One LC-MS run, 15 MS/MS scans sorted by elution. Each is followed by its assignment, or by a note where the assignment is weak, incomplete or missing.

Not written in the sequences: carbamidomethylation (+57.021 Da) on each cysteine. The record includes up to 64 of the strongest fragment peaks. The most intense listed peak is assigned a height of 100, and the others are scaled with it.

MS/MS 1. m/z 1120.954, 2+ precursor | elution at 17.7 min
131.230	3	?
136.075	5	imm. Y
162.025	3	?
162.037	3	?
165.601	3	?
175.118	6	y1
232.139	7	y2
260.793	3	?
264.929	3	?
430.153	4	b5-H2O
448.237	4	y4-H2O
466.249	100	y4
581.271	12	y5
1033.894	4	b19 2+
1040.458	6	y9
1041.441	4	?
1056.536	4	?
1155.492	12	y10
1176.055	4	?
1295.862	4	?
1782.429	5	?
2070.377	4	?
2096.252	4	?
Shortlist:
1. GSSTDYQESMDTDKDDPHGR: strong
Explained intensity: 77%
Organism: Homo sapiens

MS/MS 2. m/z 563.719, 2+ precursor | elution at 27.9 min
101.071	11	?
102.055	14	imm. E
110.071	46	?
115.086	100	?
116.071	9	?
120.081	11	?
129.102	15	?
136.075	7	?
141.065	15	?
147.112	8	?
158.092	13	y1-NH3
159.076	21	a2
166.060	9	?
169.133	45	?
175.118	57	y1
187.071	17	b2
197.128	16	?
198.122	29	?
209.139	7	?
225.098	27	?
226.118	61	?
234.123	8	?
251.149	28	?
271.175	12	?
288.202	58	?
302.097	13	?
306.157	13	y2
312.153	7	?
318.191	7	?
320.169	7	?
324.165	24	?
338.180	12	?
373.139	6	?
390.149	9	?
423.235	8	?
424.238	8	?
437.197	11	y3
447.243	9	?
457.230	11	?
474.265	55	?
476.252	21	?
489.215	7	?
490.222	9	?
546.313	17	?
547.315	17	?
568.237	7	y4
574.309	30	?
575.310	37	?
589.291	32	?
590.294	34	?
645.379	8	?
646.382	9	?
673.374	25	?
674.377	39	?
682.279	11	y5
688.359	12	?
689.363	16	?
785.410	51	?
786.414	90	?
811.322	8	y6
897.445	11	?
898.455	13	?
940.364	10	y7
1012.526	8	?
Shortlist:
1. GEEENMMMR: strong
Explained intensity: 13%
Organism: Homo sapiens

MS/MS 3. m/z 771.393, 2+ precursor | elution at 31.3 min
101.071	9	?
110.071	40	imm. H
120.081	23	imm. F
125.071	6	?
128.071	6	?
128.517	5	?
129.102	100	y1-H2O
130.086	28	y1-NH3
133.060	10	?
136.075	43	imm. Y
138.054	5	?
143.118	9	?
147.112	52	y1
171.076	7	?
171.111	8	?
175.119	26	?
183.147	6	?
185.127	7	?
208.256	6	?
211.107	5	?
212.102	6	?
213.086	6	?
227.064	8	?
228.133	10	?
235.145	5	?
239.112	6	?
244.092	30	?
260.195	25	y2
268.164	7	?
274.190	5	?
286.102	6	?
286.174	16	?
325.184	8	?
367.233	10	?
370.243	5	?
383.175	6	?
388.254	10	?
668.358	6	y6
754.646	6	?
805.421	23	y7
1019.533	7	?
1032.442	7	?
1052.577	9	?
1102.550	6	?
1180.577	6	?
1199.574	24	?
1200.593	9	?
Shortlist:
1. KSFCTIHSTGYLK: strong
Explained intensity: 51%
Organism: Homo sapiens

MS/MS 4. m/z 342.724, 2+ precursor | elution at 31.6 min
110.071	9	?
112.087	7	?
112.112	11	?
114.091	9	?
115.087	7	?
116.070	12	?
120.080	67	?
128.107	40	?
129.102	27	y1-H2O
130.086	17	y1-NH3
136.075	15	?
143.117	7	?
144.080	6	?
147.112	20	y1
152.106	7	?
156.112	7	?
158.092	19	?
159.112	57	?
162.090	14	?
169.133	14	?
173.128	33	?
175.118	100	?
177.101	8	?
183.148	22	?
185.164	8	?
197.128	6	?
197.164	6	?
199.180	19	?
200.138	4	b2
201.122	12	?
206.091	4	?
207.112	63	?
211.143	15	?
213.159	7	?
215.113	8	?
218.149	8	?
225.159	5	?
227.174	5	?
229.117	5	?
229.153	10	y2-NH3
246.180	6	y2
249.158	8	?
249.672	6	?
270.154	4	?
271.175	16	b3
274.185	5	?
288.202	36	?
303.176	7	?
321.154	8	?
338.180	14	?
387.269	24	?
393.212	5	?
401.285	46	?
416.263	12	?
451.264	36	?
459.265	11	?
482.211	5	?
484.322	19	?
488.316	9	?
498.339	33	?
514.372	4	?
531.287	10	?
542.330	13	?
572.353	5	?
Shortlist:
1. AKAAPVK: weak
2. KAAVPAK: very weak

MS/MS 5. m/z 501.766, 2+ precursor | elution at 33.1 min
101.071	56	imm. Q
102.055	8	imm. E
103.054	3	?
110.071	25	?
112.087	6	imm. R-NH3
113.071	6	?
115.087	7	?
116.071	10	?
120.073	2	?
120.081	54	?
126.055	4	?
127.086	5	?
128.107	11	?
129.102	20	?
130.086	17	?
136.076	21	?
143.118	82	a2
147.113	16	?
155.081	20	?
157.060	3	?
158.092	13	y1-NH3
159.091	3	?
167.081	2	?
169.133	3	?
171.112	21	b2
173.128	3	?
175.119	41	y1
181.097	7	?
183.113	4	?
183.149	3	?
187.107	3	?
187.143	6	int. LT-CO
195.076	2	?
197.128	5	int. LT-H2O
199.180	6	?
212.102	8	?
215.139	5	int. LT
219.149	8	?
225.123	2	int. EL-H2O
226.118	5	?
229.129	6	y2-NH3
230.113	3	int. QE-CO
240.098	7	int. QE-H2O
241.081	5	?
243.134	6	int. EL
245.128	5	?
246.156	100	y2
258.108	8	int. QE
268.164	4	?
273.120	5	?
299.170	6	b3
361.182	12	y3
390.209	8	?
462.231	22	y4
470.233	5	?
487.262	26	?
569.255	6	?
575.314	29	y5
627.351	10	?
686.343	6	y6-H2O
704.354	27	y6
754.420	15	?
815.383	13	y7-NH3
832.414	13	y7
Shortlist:
1. GLQELTDAR: very strong
Explained intensity: 58%
Organism: Homo sapiens

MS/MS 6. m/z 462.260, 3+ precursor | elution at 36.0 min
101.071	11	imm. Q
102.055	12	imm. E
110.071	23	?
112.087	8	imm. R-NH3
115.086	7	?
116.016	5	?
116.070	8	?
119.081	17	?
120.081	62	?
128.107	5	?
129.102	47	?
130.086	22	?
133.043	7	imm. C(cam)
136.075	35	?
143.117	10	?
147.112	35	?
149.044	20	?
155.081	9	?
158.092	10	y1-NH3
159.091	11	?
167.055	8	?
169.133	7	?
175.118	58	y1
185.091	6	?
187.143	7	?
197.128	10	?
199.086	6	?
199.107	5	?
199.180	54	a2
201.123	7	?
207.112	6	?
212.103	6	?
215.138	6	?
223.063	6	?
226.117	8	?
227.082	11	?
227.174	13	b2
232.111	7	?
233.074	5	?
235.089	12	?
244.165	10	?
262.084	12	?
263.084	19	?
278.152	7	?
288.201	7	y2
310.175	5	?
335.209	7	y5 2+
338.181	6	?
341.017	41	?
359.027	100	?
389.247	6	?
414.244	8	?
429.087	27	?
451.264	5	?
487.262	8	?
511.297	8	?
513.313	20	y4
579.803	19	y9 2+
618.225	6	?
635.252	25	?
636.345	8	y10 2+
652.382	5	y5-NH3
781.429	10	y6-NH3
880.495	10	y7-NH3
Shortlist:
1. LLTCVERPQLR: strong
Explained intensity: 26%
Organism: Homo sapiens

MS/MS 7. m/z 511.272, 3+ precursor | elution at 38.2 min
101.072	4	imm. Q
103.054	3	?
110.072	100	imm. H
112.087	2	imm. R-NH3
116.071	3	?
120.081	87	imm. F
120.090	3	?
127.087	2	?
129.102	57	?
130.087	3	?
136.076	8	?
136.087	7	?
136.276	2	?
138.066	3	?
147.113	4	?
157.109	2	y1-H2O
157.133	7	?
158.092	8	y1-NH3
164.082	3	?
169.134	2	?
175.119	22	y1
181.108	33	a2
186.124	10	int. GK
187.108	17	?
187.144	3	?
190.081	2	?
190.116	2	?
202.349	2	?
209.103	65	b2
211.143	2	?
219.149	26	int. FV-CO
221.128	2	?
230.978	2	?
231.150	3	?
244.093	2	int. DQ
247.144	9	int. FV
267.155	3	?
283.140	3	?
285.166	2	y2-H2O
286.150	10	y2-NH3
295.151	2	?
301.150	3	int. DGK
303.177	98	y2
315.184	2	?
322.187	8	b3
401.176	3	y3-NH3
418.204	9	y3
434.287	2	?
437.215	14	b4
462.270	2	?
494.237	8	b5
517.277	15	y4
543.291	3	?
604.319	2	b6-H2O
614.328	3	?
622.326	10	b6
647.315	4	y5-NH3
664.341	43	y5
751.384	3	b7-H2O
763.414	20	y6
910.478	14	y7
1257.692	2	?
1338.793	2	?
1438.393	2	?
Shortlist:
1. HAIDGKFVFVDQR: very strong
Explained intensity: 79%
Organism: Homo sapiens

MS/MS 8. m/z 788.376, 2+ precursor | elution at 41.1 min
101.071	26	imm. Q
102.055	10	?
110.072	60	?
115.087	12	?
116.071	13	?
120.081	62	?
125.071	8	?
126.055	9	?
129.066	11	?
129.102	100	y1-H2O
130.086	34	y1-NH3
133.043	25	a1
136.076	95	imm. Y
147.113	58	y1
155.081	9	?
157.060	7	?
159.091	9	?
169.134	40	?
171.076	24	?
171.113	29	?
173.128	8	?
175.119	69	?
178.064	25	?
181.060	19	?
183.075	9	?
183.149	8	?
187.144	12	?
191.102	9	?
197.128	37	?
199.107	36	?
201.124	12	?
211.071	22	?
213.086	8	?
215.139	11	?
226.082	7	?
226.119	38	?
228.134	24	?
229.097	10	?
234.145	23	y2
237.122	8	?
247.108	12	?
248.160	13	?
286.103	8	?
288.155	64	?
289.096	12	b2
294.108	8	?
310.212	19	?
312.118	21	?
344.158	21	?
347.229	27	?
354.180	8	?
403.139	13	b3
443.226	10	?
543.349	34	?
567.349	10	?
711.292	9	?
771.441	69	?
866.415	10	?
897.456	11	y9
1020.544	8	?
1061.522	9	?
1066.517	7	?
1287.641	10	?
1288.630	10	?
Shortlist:
1. CQNIYLTTGYAGSK: strong
Explained intensity: 27%
Organism: Homo sapiens

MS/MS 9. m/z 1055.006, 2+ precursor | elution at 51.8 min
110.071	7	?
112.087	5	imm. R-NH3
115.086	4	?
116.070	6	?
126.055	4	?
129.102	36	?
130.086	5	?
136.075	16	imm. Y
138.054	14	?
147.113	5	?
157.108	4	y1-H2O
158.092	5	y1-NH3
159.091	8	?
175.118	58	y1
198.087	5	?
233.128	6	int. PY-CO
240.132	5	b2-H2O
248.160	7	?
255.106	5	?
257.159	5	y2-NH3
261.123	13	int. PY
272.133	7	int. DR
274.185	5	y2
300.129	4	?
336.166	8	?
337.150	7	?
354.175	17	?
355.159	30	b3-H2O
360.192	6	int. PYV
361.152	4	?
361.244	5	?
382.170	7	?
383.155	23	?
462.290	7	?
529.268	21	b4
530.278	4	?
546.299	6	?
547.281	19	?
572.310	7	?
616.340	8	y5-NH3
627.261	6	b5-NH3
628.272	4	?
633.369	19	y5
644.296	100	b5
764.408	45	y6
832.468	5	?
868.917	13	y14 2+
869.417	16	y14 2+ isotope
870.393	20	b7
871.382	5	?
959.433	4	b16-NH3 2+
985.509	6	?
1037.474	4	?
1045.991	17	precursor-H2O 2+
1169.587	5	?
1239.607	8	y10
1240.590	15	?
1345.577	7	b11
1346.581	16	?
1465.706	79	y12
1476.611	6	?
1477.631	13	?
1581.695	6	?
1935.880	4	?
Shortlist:
1. EKDRDPEAQFEMPYVVR: very strong
Explained intensity: 63%
Organism: Homo sapiens

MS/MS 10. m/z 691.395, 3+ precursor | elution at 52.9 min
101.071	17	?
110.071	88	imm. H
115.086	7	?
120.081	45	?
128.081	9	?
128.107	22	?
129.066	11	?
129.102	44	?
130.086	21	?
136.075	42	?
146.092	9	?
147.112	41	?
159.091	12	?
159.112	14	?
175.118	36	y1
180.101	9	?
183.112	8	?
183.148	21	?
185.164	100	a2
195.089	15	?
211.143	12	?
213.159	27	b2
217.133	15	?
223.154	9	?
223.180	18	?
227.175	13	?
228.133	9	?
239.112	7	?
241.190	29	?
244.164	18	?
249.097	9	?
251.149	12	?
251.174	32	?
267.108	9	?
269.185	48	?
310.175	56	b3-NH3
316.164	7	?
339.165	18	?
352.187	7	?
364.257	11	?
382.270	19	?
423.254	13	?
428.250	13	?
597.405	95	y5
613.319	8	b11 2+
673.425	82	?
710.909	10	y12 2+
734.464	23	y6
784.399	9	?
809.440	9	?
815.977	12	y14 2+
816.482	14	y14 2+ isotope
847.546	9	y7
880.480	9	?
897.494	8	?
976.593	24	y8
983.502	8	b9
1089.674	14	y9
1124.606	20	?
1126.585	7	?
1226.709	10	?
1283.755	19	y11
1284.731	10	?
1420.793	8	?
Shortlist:
1. VINDPIHGHIELHPLLVR: very strong
Explained intensity: 39%
Organism: Homo sapiens

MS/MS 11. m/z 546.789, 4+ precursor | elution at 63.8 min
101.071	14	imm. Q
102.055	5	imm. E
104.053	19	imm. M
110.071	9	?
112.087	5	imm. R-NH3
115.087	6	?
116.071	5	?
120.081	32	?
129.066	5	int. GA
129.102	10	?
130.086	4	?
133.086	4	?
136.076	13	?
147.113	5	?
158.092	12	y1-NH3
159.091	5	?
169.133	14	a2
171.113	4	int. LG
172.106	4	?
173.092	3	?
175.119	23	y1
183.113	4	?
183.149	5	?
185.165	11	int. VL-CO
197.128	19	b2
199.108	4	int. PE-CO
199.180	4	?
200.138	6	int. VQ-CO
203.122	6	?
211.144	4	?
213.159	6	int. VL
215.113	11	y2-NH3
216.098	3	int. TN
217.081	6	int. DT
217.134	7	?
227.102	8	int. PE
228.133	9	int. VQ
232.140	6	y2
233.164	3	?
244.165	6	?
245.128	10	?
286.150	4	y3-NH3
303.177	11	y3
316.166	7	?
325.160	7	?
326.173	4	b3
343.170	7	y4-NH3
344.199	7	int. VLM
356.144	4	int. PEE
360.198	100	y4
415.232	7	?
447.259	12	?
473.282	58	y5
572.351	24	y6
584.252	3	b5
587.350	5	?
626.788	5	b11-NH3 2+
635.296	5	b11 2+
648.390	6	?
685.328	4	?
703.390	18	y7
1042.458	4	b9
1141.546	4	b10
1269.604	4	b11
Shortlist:
1. VPEEEKDTNVQVLMVLGAGR: very strong
Explained intensity: 70%
Organism: Homo sapiens

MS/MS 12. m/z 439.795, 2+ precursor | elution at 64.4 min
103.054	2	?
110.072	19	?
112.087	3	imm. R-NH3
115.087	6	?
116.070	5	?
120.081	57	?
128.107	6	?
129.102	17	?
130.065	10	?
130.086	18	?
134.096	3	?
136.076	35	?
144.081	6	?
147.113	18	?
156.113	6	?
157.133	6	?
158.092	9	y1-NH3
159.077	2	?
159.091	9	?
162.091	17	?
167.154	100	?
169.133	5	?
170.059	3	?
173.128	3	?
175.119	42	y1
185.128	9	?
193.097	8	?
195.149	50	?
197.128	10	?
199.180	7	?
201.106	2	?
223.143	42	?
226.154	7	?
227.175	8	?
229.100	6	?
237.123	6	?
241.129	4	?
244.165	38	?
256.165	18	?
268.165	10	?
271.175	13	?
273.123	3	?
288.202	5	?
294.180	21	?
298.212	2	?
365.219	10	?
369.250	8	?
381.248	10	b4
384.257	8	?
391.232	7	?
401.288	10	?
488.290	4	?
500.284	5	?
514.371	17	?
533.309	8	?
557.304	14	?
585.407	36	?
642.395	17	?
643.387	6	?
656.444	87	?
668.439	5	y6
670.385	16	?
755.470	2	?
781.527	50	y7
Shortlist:
1. PLLGLLPR: strong
Explained intensity: 12%
Organism: Homo sapiens

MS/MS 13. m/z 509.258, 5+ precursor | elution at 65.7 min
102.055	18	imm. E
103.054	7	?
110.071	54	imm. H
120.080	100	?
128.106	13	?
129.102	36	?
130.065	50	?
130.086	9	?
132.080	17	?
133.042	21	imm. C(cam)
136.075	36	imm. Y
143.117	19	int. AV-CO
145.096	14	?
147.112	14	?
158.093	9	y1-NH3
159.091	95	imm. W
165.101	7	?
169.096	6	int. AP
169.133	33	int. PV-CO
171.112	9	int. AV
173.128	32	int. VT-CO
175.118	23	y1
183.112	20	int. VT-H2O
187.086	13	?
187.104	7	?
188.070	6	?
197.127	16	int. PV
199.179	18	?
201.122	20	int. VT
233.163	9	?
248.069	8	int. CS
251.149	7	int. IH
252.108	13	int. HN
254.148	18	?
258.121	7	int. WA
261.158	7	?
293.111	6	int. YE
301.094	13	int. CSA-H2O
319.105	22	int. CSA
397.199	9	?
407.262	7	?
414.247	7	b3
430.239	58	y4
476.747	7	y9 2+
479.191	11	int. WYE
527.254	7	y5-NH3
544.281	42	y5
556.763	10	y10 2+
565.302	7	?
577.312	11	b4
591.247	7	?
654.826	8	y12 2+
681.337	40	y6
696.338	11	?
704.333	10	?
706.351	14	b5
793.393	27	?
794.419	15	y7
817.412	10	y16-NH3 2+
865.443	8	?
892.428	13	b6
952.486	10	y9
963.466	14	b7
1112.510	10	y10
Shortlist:
1. KVWYEWAVTAPVCSAIHNPTGR: very strong
Explained intensity: 64%
Organism: Homo sapiens

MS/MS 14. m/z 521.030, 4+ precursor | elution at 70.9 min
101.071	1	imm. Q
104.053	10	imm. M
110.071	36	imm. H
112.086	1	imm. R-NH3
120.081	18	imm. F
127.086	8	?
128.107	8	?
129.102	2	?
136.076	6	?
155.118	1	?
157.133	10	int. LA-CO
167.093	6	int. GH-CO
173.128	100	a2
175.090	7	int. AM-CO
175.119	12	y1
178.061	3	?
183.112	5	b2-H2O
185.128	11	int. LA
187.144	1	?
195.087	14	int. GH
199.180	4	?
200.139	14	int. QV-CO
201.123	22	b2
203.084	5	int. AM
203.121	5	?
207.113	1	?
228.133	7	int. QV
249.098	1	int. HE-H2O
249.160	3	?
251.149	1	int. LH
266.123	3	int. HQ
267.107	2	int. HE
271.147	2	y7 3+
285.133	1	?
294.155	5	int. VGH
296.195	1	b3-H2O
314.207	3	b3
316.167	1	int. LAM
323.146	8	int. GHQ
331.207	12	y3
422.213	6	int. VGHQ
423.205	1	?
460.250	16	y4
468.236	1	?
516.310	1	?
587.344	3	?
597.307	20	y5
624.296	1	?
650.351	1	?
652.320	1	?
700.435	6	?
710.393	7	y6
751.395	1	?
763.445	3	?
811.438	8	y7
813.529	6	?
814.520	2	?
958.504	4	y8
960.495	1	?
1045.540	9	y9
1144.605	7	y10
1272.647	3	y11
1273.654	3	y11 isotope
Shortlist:
1. SLLAMVGHQVSFTLHEGVR: very strong
Explained intensity: 85%
Organism: Homo sapiens

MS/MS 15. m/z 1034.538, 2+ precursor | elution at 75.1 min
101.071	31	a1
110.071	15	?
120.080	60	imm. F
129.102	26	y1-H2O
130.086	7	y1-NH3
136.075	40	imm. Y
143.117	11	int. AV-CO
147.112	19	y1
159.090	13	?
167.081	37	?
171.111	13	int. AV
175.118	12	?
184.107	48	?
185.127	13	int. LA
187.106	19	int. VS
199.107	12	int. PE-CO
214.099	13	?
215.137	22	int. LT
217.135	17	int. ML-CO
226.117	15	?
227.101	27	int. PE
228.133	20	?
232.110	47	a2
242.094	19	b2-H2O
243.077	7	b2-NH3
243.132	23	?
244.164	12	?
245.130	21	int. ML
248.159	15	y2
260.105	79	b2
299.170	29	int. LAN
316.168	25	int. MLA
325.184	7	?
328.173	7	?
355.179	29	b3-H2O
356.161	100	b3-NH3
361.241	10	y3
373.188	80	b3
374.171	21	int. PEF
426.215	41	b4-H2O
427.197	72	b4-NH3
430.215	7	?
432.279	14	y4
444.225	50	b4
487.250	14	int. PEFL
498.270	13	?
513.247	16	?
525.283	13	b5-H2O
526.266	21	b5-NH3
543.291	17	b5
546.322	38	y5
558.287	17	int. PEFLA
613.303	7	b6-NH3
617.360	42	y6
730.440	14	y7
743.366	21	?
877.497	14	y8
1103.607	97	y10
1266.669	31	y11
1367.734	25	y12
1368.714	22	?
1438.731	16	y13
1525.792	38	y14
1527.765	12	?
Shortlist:
1. QMLAVSATYPEFLANALTK: very strong
Explained intensity: 82%
Organism: Homo sapiens

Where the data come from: Taxon: Homo sapiens. The enzyme used for digestion was trypsin. The peptide ions were fragmented by HCD; the mass spectrometer was Q Exactive.